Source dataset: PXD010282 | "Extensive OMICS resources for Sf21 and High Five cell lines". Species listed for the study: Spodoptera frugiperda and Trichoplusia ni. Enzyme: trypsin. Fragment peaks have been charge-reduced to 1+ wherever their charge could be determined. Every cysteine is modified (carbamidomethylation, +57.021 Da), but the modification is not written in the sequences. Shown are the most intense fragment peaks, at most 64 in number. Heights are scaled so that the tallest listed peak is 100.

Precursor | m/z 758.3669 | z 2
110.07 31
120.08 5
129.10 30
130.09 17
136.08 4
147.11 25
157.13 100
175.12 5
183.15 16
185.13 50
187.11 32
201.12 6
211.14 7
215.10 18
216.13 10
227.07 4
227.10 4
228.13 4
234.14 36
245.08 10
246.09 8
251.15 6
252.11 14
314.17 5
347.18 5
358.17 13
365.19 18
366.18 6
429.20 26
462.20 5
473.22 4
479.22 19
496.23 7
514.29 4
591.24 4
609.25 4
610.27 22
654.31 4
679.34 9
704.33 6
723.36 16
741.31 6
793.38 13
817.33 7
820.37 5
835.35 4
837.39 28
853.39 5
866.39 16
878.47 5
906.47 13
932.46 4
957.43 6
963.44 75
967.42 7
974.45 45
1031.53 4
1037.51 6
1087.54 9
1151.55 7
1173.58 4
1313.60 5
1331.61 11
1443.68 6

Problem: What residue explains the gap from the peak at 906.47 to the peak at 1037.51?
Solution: The spacing comes out at 131.04. That corresponds to methionine (M), residue mass 131.04.

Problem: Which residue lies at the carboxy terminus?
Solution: Lysine, i.e. K.

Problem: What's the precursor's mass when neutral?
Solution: In daltons, 1514.719, from (m/z − 1.00728) × 2.

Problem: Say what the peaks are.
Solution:
110.07	H immonium
129.10	y1-H2O
130.09	y1-NH3
147.11	y1
157.13	a2
185.13	b2
216.13	y2-H2O
227.07	int ED-H2O
228.13	int NL
234.14	y2
245.08	int ED
246.09	int MN
251.15	int IH
252.11	int HN
314.17	b3
365.19	y3
366.18	int DIH
429.20	b4
462.20	y4-NH3
473.22	int NLMN
479.22	y4
496.23	int HNLM
610.27	y5
679.34	b6
723.36	y6
793.38	b7
820.37	y7-NH3
837.39	y7
878.47	a8
906.47	b8
957.43	y8-NH3
974.45	y8
1037.51	b9
1087.54	y9
1151.55	b10
1313.60	y11-H2O
1331.61	y11

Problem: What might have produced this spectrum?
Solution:
#1 AIEDIHNLMNMSK (0.99)

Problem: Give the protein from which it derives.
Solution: Eukaryotic translation initiation factor 3 subunit A (LOC118274470, A0A9R0DT39, Spodoptera frugiperda), residues 254 to 266; the same sequence is also encoded elsewhere (other genes: 2).

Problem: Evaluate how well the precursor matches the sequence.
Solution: From the calculated m/z, 758.3683, an error of -1.9 ppm follows.

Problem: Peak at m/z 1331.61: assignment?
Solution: The signal at m/z 1331.61 corresponds to y11, namely the last 11 residues (EDIHNLMNMSK), charge 1+.